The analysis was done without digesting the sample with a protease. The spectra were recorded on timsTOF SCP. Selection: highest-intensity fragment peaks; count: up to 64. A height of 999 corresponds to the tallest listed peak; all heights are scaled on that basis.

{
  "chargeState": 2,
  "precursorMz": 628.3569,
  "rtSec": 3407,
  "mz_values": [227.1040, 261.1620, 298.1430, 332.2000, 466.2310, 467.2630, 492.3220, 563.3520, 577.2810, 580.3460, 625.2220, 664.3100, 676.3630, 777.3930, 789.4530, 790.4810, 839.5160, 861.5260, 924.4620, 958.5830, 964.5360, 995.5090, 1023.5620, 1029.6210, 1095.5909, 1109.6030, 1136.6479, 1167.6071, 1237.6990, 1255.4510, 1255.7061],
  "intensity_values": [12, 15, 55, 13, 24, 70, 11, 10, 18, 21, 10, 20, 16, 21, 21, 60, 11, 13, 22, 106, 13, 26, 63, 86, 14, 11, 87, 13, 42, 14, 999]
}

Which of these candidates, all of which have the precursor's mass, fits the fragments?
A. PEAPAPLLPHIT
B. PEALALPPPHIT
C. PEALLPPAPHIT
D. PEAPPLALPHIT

Candidate A: PEAPAPLLPHIT. Matching the b and y ions to the spectrum gives 13 for A, 8 for B, 8 for C and 11 for D.

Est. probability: 0.99
Assignments: [(1255.7061, "precursor"), (958.5830, "y9"), (1136.6479, "b11"), (1029.6210, "y10"), (467.2630, "y4"), (1023.5620, "b10"), (790.4810, "y7"), (298.1430, "b3"), (466.2310, "b5"), (789.4530, "b8"), (580.3460, "y5"), (676.3630, "b7"), (861.5260, "y8"), (227.1040, "b2"), (492.3220, "internal-PAPLL")]